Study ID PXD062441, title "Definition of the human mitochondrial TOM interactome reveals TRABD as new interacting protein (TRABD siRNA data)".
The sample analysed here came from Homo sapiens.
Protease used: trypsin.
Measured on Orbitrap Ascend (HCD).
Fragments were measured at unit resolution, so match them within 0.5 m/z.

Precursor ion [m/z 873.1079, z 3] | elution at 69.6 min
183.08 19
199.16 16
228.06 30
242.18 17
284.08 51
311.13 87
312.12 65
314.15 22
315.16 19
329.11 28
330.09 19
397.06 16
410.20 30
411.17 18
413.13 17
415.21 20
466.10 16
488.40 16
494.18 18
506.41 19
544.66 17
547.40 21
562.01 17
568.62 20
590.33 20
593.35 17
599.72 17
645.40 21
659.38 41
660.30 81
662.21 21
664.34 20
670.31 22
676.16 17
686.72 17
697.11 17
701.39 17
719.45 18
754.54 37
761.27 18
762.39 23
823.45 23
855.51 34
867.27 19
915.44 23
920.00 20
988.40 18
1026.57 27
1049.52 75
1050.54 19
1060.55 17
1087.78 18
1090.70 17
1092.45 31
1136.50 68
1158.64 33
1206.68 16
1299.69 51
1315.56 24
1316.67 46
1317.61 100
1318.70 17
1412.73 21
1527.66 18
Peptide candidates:
1. STLINSLFLTDLYSPEYPGPSHR(+10.01) (highly likely)
Mods: a heavy SILAC label on R23 | Formula: C113[13C]6H179N25[15N]4O37 | Cleavages seen: 11 of 22 | From protein: Septin-7 (SEPTIN7, Q16181) | Taxon: Homo sapiens | Order not fixed by the main ion series: S1-L3, S6-T10, P15-E16, P18-G19, P20-R23
What each peak is:
183.08 19 none
199.16 16 none
228.06 30 none
242.18 17 none
284.08 51 none
311.13 87 none
312.12 65 none
314.15 22 none
315.16 19 none
329.11 28 none
330.09 19 none
397.06 16 none
410.20 30 none
411.17 18 none
413.13 17 none
415.21 20 b4+
466.10 16 none
488.40 16 none
494.18 18 none
506.41 19 y4+
544.66 17 none
547.40 21 none
562.01 17 none
568.62 20 none
590.33 20 none
593.35 17 none
599.72 17 none
645.40 21 none
659.38 41 none
660.30 81 y6+
662.21 21 none
664.34 20 none
670.31 22 none
676.16 17 none
686.72 17 none
697.11 17 y18+++
701.39 17 none
719.45 18 none
754.54 37 none
761.27 18 none
762.39 23 none
823.45 23 y7+
855.51 34 none
867.27 19 parent-H2O+++
915.44 23 none
920.00 20 none
988.40 18 none
1026.57 27 none
1049.52 75 y9+
1050.54 19 y9+ M+1
1060.55 17 none
1087.78 18 none
1090.70 17 b10+
1092.45 31 none
1136.50 68 y10+
1158.64 33 y20++
1206.68 16 none
1299.69 51 y11+
1315.56 24 none
1316.67 46 none
1317.61 100 none
1318.70 17 none
1412.73 21 y12+
1527.66 18 y13+